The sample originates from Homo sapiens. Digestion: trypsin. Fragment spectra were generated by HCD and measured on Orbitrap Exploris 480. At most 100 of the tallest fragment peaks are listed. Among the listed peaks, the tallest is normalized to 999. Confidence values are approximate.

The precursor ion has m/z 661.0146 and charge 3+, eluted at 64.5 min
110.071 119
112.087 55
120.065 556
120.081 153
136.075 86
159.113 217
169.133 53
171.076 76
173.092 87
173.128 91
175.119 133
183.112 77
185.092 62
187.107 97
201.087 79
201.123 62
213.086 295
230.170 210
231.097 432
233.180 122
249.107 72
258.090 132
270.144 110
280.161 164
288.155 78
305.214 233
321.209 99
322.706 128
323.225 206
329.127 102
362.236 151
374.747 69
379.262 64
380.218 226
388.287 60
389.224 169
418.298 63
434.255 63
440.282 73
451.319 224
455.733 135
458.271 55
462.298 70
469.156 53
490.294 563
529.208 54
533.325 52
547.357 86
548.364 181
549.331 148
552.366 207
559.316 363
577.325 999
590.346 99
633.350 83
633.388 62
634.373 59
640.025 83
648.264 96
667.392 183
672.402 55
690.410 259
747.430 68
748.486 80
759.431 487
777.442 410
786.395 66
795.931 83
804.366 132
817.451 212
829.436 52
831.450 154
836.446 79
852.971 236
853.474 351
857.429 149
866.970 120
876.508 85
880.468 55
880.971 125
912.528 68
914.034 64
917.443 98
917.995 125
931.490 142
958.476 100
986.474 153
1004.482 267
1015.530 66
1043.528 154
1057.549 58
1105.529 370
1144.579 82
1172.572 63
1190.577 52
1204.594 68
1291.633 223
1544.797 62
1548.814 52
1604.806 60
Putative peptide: [+304.2071]-GQSISVTSIRPC[+57.0215]AAET
Reliability: secure
Modified residues: a TMTpro tag on the N-terminus and carbamidomethylation on C12
Molecular formula: C76[13C]7H142N22[15N]2O29S
Monoisotopic mass: 1980.0271 Da
Share of listed intensity explained: 56%
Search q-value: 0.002
Source protein: Complement component C7 (C7, P10643)
Neutral mass: 1980.022 Da
Residues whose order the peaks leave open: P11-C12
Ion assignments: b3 = 577.325 | b2 = 490.294 | y1 = 120.065 | b5-18 = 759.431 | y2-18 = 231.097 | b5 = 777.442 | y10 = 1105.529 | b3-18 = 559.316 | y9 = 1004.482 | b4 = 690.410 | intact tag = 305.214 | y12 = 1291.633 | internal SV-28 = 159.113 | b10^2 = 667.392 | b13^2 = 831.450 | y9-18 = 986.474 | b1 = 362.236 | a3 = 549.331 | b15^2 = 931.490 | y7 = 804.366 | internal PC[+57.0215] = 258.090 | b14^2 = 866.970 | internal SIS-18 = 270.144 | internal PC[+57.0215]A = 329.127 | y8 = 917.443 | internal SV = 187.107 | y6 = 648.264 | internal SI-28 = 173.128 | internal AE-28 = 173.092 | b6 = 876.508 | b12^2 = 795.931 | internal AE = 201.087 | internal SIS = 288.155 | internal SI-18 = 183.112 | y2 = 249.107 | a2 = 462.298 | y11 = 1204.594 | internal SI = 201.123 | b4-18 = 672.402 | internal TSIR = 458.271 | Imm-R-17 = 112.087 | internal PC[+57.0215]AAE = 529.208